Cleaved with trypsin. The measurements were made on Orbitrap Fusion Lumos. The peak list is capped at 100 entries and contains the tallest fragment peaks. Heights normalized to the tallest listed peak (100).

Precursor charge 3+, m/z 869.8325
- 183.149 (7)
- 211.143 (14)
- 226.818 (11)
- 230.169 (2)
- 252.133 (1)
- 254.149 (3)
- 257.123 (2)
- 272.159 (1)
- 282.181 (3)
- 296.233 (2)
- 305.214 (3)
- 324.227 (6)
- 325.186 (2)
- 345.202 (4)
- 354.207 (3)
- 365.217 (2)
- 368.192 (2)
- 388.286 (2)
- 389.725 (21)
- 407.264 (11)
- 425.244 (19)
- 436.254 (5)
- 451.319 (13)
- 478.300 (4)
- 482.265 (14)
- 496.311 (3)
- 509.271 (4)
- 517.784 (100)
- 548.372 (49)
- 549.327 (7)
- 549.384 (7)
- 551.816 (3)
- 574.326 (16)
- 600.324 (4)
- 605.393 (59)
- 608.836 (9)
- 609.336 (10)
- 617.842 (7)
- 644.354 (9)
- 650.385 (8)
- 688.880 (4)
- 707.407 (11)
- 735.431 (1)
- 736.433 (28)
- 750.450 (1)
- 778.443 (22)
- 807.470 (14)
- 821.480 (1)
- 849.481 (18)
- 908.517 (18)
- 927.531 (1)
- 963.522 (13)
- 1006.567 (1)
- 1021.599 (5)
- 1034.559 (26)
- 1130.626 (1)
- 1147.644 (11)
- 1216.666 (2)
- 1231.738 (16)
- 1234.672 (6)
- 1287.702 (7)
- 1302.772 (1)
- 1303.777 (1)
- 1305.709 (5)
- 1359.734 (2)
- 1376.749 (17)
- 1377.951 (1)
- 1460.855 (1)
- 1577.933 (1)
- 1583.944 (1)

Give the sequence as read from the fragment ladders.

Precursor m/z 869.8325 at 3+ works out to 2606.476 Da neutral mass.

Reading from the C-terminal end, the y series starts at water plus a proton (19.018):
y1 451.319: +432.301 = K(+304.21)
y2 548.372: +97.053 = P
y3 605.393: +57.021 = G
y4 736.433: +131.040 = M
y5 807.470: +71.037 = A
y6 908.517: +101.047 = T
y7 1021.599: +113.082 = L/I
y9 1231.738: +210.139 = a gap that could be L/I + P
y10 1302.772: +71.034 = A
y12 1460.855: +158.083 = a gap that could be A + S, or G + T
The last y ion falls 1146.63 short of MH+, which corresponds to a gap that this step does not resolve

b ladder, read from the N-terminal end, beginning with a proton (1.007):
b1 436.254: +435.247 = M with the terminal +304.21
b3 650.385: +214.131 = a gap that could be L/I + T
b4 707.407: +57.022 = G
b5 778.443: +71.036 = A
b6 849.481: +71.038 = A
b7 963.522: +114.041 = N
b8 1034.559: +71.037 = A
b9 1147.644: +113.085 = L/I
b10 1234.672: +87.028 = S
b11 1305.709: +71.037 = A
b12 1376.749: +71.040 = A

The steps fix [+304.2071]-M(214.131 Da)GAANALSAA(210.139 Da)LTAMGPK[+304.2071], where a mass stands for residues that they leave open. Leu and Ile weigh the same, so both are written L.

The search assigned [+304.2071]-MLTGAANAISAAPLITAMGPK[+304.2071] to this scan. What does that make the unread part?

214.131 = LT (calculated 214.132)
210.139 = PL (calculated 210.137)
Total: 2606.478 Da calculated, 2606.476 Da from the precursor.

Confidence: high
Identified fragments:
183.15: int(PL-CO)
211.14: int(PL)
254.15: int(LTG-H2O)
257.12: int(AAN)
272.16: int(LTG)
282.18: int(APL)
305.21: intact tag
324.23: int(PLI)
436.25: b1
451.32: y1
496.31: int(PLITA)
548.37: y2
605.39: y3
650.39: b3
707.41: b4
736.43: y4
750.45: a5
778.44: b5
807.47: y5
821.48: a6
849.48: b6
908.52: y6
963.52: b7
1006.57: a8
1021.60: y7
1034.56: b8
1130.63: b9-NH3
1147.64: b9
1216.67: b10-H2O
1231.74: y9
1234.67: b10
1287.70: b11-H2O
1302.77: y10
1303.78: y10 M+1
1305.71: b11
1359.73: b12-NH3
1376.75: b12
1460.86: y12